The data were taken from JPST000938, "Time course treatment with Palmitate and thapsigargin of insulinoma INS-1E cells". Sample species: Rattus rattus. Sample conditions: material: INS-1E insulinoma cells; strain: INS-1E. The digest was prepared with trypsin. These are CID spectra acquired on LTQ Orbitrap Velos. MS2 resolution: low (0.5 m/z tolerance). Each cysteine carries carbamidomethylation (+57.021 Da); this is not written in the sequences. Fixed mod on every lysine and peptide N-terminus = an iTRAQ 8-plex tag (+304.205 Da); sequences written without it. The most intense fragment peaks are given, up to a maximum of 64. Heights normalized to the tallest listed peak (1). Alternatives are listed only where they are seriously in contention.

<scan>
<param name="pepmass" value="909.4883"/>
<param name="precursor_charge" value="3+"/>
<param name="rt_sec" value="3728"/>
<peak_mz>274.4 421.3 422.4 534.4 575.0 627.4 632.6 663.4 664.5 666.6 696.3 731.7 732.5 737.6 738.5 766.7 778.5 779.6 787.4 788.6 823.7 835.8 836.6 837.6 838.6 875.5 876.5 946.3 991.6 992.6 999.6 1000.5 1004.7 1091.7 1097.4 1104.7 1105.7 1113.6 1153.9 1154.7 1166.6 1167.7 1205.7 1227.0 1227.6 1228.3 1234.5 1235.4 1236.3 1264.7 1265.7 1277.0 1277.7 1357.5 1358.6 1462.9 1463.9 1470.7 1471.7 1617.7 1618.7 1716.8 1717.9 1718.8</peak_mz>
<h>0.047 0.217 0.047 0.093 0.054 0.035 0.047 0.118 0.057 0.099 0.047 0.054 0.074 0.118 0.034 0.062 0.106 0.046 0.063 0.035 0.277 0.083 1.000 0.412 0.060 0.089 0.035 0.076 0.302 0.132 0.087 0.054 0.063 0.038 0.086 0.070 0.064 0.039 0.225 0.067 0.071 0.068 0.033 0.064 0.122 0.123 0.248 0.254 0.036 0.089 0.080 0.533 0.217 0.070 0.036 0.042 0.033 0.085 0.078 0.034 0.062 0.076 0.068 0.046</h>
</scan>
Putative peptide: TFIAVPASNSGLCIVNDELFVR
ID confidence: 0.99
Error: +0.5 ppm
Share of listed intensity explained: 61%
Bonds covered: 14 of 21
Annotation: b5 836.6, b21^2 1277.0, b5+i 837.6, y8 991.6, b19^2 1153.9, y3 421.3, y8+i 992.6, b20^2 1227.6, y5 663.4, b4 737.6, y6 778.5, b11-H2O^2 or b3 666.6, y4 534.4, y7-NH3 875.5, y10 1264.7, b18^2 1097.4, y10+i 1265.7, y17^2 946.3, y9 1104.7, b7 1004.7, y5+i 664.5, y2 274.4, y3+i 422.4, y6+i 779.6, b12 1462.9, b8 1091.7, y7-NH3+i 876.5, b4+i 738.5, b9 1205.7, b12+i 1463.9